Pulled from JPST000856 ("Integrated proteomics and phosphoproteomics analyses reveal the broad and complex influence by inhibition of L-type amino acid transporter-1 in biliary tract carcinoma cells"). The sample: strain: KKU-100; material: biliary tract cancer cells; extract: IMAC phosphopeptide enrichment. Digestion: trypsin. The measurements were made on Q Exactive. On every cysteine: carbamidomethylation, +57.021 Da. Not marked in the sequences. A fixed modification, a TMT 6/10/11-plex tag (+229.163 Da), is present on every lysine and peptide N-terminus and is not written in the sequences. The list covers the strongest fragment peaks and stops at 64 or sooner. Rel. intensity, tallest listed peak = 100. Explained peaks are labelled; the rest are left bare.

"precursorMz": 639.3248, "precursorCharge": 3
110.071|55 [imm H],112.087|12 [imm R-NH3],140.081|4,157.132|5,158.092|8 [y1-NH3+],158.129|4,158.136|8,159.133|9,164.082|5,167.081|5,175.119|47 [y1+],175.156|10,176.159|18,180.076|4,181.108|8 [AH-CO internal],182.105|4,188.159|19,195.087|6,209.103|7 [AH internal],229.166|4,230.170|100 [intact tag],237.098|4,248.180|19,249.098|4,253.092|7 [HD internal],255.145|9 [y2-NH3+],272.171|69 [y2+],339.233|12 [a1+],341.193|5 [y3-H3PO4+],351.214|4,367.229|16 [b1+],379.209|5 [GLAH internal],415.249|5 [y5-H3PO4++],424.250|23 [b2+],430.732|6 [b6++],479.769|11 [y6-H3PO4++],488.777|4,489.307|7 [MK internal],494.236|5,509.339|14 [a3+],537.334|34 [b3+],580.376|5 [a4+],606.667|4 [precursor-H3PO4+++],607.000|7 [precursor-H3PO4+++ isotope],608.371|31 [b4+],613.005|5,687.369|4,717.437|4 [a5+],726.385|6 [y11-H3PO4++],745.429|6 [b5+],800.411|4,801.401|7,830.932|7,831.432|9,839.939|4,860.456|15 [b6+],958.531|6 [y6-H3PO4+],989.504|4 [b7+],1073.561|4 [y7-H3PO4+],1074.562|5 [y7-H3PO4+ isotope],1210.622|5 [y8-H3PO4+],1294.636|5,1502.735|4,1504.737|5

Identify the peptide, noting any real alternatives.
HGLAHDEMKS[Phospho]PR
Probability correct: 0.99